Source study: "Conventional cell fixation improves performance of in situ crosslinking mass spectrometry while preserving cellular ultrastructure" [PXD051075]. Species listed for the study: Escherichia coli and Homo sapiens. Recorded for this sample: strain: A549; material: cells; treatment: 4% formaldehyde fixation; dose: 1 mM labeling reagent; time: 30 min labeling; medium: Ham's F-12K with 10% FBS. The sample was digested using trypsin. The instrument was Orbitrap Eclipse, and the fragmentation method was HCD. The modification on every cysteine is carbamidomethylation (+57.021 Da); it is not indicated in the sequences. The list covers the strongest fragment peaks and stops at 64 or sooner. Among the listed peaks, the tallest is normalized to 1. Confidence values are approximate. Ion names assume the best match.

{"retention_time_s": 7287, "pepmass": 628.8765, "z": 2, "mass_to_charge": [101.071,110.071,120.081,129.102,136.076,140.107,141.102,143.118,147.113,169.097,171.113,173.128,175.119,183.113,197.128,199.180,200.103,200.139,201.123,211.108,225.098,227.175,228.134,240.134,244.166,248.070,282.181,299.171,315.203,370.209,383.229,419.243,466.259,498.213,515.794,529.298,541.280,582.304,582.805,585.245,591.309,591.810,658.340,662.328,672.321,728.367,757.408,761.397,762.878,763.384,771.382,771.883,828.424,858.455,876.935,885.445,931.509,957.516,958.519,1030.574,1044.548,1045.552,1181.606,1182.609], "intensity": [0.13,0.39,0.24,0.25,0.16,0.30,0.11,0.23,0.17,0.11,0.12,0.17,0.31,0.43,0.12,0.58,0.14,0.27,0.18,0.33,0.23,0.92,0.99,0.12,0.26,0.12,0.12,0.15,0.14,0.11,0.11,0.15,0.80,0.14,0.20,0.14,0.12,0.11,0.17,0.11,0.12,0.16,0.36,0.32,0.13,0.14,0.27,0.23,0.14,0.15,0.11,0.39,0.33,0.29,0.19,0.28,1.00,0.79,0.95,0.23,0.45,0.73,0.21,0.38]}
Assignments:
147.113	y1+ +K
931.509	y7+
466.259	y7++
1030.574	y8+ +V
515.794	y8++
227.175	b2+ +LL
129.102	y1-H2O+
199.180	a2+
541.280	int(VPK[+56.0262]C)
672.321	int(PK[+56.0262]CVM)
Ranking:
- LLVPK[+56.0262]CVMLK, 0.30